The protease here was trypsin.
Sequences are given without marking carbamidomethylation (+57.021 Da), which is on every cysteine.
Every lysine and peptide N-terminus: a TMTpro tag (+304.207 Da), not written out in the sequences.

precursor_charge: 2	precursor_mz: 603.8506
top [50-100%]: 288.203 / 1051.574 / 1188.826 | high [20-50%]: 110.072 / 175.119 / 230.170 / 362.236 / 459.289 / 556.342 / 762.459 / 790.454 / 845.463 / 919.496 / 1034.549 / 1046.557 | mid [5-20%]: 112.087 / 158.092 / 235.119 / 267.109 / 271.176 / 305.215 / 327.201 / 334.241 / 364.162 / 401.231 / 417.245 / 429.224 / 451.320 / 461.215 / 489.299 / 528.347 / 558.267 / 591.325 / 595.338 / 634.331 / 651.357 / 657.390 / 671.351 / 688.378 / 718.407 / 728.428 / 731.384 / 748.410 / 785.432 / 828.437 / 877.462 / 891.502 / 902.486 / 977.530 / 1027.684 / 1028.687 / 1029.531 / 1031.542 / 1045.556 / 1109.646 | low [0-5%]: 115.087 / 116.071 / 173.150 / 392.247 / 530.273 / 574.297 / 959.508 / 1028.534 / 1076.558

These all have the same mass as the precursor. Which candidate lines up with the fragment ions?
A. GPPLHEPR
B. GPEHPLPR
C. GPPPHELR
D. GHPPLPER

(C)
Matches among the b and y ions: 7 for A, 5 for B, 11 for C and 3 for D.

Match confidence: 99%
Peak annotations:
- 110.072: imm H
- 112.087: imm R-NH3
- 158.092: y1-NH3
- 175.119: y1
- 235.119: internal PH
- 267.109: internal HE
- 271.176: y2-NH3
- 288.203: y2
- 305.215: whole tag
- 334.241: a1
- 362.236: b1
- 364.162: internal PHE
- 417.245: y3
- 429.224: internal PPPH
- 459.289: b2
- 461.215: internal PPHE
- 528.347: a3
- 556.342: b3
- 558.267: internal PPPHE
- 574.297: internal PPHEL
- 595.338: prec-NH3 2+
- 634.331: y5-NH3
- 651.357: y5
- 671.351: internal PPPHEL
- 731.384: y6-NH3
- 748.410: y6
- 762.459: a5
- 790.454: b5
- 828.437: y7-NH3
- 845.463: y7
- 891.502: a6
- 919.496: b6